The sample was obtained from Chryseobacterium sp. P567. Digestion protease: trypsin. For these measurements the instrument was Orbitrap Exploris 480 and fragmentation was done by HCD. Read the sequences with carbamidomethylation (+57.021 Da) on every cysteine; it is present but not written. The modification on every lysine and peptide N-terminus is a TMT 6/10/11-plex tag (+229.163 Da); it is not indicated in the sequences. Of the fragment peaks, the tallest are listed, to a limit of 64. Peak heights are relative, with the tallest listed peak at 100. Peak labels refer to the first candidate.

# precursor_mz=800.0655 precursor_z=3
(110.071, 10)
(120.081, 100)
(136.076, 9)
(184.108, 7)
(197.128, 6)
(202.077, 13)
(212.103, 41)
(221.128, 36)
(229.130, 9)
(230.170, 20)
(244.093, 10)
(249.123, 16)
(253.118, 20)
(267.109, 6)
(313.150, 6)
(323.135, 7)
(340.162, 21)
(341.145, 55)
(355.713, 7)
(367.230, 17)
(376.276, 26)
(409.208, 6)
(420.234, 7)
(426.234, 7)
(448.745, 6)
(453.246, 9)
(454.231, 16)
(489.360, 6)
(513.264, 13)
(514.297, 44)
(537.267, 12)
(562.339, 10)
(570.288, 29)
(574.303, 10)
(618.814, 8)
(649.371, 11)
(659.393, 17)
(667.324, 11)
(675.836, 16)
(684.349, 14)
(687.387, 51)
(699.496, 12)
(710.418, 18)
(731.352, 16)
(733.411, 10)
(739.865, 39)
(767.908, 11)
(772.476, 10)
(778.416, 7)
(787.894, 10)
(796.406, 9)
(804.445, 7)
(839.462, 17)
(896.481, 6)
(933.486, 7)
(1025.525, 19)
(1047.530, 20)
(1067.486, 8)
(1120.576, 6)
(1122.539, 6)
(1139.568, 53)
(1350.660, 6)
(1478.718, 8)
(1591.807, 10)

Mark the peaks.
Imm-H = 110.071, Imm-F = 120.081, internal NP-CO = 184.108, internal PV = 197.128, internal NP = 212.103, internal TF-CO = 221.128, cleaved tag = 230.170, internal EN = 244.093, internal TF = 249.123, y(2) = 253.118, internal ENP-H2O = 323.135, internal PNQ = 340.162, internal ENP = 341.145, b(4)^2 = 355.713, b(1) = 367.230, b(5)^2 = 420.234, b(6)^2 = 448.745, internal PNQL = 453.246, internal LPNE = 454.231, b(7)^2 = 513.264, b(2) = 514.297, b(8)^2 = 570.288, b(9)^2 = 618.814, b(10)-NH3^2 = 667.324, b(10)^2 = 675.836, b(4) = 710.418, b(11)-NH3^2 = 731.352, b(11)^2 = 739.865, b(12)-NH3^2 = 787.894, b(12)^2 = 796.406, b(5) = 839.462, b(6) = 896.481, b(7) = 1025.525, b(8)-NH3 = 1122.539, b(8) = 1139.568, b(10) = 1350.660, b(11) = 1478.718, b(12) = 1591.807

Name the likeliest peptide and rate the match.
1. HFPVEGENPNQLPNEITFS | confident

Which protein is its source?
TPM domain-containing protein (EU348_13975, A0A411DPE4, Chryseobacterium indologenes), residues 125 to 143.

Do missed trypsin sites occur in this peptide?
Zero missed sites.